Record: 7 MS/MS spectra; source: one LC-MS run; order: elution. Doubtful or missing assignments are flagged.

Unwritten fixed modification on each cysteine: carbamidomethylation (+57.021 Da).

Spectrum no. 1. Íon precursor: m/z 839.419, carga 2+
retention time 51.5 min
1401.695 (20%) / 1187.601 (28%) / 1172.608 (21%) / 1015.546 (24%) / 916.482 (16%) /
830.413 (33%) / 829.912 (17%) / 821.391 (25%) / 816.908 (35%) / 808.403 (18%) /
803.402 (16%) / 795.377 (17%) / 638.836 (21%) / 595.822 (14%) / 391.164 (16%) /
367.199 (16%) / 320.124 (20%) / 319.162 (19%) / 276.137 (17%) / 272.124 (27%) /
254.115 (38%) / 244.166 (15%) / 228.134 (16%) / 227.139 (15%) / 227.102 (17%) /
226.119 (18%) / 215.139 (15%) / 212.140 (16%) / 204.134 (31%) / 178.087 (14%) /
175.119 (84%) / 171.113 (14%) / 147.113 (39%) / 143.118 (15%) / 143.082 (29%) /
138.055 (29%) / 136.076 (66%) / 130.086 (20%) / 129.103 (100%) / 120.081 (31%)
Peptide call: M[Oxidation]KDVGDVLAQNISDR selected as M+1 (99%)
Assigned peaks:
| m/z | ion |
|---|---|
| 175.12 | y1 |
| 803.40 | y7 |
| 916.48 | y8 |
| 1015.55 | y9 |
| 1187.60 | y11 |
| 1401.70 | y13 |
| 276.14 | b2 |
| 391.16 | b3 |
| 212.14 | b2-CH4SO |
| 829.91 | precursor-H2O²⁺ |
| 272.12 | DVG internal |
| 830.41 | precursor-H2O²⁺+i |

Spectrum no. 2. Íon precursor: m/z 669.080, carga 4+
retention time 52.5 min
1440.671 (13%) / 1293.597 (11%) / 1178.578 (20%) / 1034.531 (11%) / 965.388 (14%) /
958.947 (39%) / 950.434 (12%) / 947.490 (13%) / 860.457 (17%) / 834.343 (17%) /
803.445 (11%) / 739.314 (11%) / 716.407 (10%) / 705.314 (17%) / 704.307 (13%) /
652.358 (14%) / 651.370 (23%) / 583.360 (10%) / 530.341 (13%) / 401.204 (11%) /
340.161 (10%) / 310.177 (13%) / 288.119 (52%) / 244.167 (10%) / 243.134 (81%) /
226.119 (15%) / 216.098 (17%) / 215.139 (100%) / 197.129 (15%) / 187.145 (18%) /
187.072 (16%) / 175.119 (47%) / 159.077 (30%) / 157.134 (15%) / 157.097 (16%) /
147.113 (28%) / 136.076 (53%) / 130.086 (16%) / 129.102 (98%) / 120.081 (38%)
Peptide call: IEITGEIPQNHFDGSSSGSGELNKR selected as M+1 (99%)
Assigned peaks:
| m/z | ion |
|---|---|
| 175.12 | y1 |
| 530.34 | y4 |
| 716.41 | y6 |
| 803.45 | y7 |
| 860.46 | y8 |
| 947.49 | y9 |
| 1034.53 | y10 |
| 1178.58 | y12 |
| 1293.60 | y13 |
| 1440.67 | y14 |
| 958.95 | y18²⁺ |
| 243.13 | b2 |
| 950.43 | y18-NH3²⁺ |
| 215.14 | a2 |
| 159.08 | TG internal |
| 187.07 | GE internal |
| 226.12 | PQ internal |
| 288.12 | TGE internal |
| 340.16 | PQN internal |
| 401.20 | EITG internal |
| 739.31 | PQNHFD internal |
| 120.08 | imm(F) |

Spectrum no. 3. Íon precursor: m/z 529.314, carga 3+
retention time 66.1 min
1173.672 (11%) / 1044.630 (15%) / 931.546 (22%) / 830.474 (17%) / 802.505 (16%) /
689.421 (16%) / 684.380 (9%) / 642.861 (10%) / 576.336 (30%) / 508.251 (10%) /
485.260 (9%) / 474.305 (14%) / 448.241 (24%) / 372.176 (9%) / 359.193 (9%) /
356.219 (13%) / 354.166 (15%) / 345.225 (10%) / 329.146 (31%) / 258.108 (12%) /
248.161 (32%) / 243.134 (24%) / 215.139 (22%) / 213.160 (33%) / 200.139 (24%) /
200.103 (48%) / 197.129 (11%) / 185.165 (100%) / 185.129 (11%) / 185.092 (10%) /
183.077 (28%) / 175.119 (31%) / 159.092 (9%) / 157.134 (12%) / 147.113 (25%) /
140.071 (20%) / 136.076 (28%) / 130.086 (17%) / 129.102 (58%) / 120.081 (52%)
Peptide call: VLAQEIELIKAETK selected as M+1 (99%)
Assigned peaks:
| m/z | ion |
|---|---|
| 147.11 | y1 |
| 248.16 | y2 |
| 448.24 | y4 |
| 576.34 | y5 |
| 689.42 | y6 |
| 802.51 | y7 |
| 931.55 | y8 |
| 1044.63 | y9 |
| 1173.67 | y10 |
| 213.16 | b2 |
| 129.10 | y1-H2O |
| 130.09 | y1-NH3 |
| 359.19 | y3-H2O |
| 642.86 | y11-NH3²⁺ |
| 185.17 | a2 |
| 157.13 | LA-CO internal |
| 185.13 | LA internal |
| 200.10 | AQ internal |
| 200.14 | KA internal |
| 215.14 | EI-CO internal |
| 243.13 | EI internal |
| 258.11 | QE internal |
| 329.15 | AQE internal |
| 354.17 | EIE-H2O internal |
| 356.22 | IEL internal |
| 372.18 | EIE internal |
| 485.26 | EIEL internal |

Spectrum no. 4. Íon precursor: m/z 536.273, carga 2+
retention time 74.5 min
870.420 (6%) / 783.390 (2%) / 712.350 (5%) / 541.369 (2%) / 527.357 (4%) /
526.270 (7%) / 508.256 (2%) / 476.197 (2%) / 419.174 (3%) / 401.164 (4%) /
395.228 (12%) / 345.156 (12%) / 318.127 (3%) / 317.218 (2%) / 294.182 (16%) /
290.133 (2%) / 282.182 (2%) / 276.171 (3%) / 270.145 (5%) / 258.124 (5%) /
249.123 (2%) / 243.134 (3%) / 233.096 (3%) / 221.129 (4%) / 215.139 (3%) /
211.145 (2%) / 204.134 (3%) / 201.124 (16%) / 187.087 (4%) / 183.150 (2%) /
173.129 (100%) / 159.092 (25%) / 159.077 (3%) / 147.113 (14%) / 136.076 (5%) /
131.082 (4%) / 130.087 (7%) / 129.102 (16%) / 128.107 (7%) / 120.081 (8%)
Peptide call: SLSAWMTFK selected as M+1 (99%)
Assigned peaks:
| m/z | ion |
|---|---|
| 147.11 | y1 |
| 294.18 | y2 |
| 395.23 | y3 |
| 526.27 | y4 |
| 712.35 | y5 |
| 783.39 | y6 |
| 870.42 | y7 |
| 201.12 | b2 |
| 129.10 | y1-H2O |
| 130.09 | y1-NH3 |
| 276.17 | y2-H2O |
| 508.26 | y4-H2O |
| 270.15 | b3-H2O |
| 173.13 | a2 |
| 131.08 | SA-CO internal |
| 159.08 | SA internal |
| 221.13 | TF-CO internal |
| 233.10 | MT internal |
| 249.12 | TF internal |
| 258.12 | AW internal |
| 290.13 | WM-CO internal |
| 318.13 | WM internal |
| 345.16 | SAW internal |
| 401.16 | WMT-H2O internal |
| 419.17 | WMT internal |
| 476.20 | SAWM internal |
| 120.08 | imm(F) |
| 159.09 | imm(W) |

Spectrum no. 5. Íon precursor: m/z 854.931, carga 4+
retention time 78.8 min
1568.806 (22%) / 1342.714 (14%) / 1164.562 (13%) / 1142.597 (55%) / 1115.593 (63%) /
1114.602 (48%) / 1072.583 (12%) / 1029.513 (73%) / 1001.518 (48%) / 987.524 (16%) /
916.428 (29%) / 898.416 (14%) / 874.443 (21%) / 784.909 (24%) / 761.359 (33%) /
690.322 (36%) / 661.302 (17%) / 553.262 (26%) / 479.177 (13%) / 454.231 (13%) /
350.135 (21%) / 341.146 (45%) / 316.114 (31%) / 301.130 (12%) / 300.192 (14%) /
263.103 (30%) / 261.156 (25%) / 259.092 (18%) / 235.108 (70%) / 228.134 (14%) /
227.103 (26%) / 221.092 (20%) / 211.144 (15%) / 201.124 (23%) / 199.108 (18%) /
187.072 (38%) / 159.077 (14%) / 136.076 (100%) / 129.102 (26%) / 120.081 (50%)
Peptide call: DFAGNRPASLIYGEELNPENLGALLAHYENK selected as M+1 (90%)
Assigned peaks:
| m/z | ion |
|---|---|
| 261.16 | y2 |
| 553.26 | y4 |
| 690.32 | y5 |
| 761.36 | y6 |
| 874.44 | y7 |
| 987.52 | y8 |
| 1115.59 | y10 |
| 1342.71 | y12 |
| 1568.81 | y14 |
| 784.91 | y14²⁺ |
| 263.10 | b2 |
| 661.30 | b6 |
| 916.43 | b9 |
| 1029.51 | b10 |
| 1142.60 | b11 |
| 129.10 | y1-H2O |
| 898.42 | b9-H2O |
| 235.11 | a2 |
| 1001.52 | a10 |
| 1114.60 | a11 |
| 159.08 | AS internal |
| 187.07 | GE internal |
| 199.11 | PE-CO internal |
| 201.12 | SL internal |
| 221.09 | YG internal |
| 227.10 | PE internal |
| 228.13 | LN internal |
| 259.09 | EE internal |
| 301.13 | HY internal |
| 316.11 | GEE internal |
| 341.15 | NPE internal |
| 350.14 | YGE internal |
| 454.23 | ELNP internal |
| 479.18 | YGEE internal |
| 120.08 | imm(F) |
| 136.08 | imm(Y) |

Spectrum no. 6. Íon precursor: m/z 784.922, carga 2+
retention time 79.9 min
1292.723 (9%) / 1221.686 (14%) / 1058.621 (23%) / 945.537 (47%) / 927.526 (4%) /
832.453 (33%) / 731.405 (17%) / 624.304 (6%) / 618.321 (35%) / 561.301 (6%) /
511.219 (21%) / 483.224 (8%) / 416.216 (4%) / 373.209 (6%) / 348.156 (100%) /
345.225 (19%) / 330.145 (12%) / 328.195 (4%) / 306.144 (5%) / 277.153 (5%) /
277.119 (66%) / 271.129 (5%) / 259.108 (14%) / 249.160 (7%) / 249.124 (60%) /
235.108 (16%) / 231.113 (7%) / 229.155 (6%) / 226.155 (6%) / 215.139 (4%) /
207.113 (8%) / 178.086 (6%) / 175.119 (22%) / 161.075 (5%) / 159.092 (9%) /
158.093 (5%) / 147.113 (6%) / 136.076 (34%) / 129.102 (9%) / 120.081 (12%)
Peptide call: [Acetyl]-AYAYILTLGSEGIR (80%)
Assigned peaks:
| m/z | ion |
|---|---|
| 175.12 | y1 |
| 345.23 | y3 |
| 561.30 | y5 |
| 618.32 | y6 |
| 731.41 | y7 |
| 832.45 | y8 |
| 945.54 | y9 |
| 1058.62 | y10 |
| 1221.69 | y11 |
| 1292.72 | y12 |
| 277.12 | b2 |
| 348.16 | b3 |
| 511.22 | b4 |
| 624.30 | b5 |
| 158.09 | y1-NH3 |
| 328.20 | y3-NH3 |
| 927.53 | y9-H2O |
| 259.11 | b2-H2O |
| 330.15 | b3-H2O |
| 249.12 | a2 |
| 483.22 | a4 |
| 207.11 | YA-CO internal |
| 215.14 | LT internal |
| 235.11 | YA internal |
| 249.16 | YI-CO internal |
| 277.15 | YI internal |
| 136.08 | imm(Y) |

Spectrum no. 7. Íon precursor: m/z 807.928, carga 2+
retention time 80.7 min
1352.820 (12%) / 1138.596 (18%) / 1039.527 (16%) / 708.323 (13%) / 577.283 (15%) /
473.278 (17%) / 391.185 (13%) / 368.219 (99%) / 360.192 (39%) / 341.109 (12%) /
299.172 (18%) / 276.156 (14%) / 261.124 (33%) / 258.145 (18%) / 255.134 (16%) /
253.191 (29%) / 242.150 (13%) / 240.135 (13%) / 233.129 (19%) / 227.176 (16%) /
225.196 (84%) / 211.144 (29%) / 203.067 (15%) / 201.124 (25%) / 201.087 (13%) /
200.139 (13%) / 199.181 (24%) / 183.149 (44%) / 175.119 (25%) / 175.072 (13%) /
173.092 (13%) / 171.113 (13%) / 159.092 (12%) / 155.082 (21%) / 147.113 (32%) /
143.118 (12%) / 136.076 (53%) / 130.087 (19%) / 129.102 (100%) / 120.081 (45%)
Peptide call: [Delta:H(2)C(2)]-LLDIQGLQMSVDEK (85%)
Assigned peaks:
| m/z | ion |
|---|---|
| 147.11 | y1 |
| 276.16 | y2 |
| 391.19 | y3 |
| 577.28 | y5 |
| 708.32 | y6 |
| 253.19 | b2 |
| 368.22 | b3 |
| 129.10 | y1-H2O |
| 130.09 | y1-NH3 |
| 258.15 | y2-H2O |
| 225.20 | a2 |
| 299.17 | IQG internal |

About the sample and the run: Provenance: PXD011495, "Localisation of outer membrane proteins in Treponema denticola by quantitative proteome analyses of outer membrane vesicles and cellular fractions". Origin (species): Treponema denticola ATCC 35405. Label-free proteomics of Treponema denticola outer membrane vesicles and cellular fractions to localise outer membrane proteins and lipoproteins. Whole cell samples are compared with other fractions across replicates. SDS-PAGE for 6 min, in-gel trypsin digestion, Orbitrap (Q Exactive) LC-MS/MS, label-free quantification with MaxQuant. Recorded for this sample: strain: ATCC 35405. Protease used: trypsin. Setup: Q Exactive, HCD.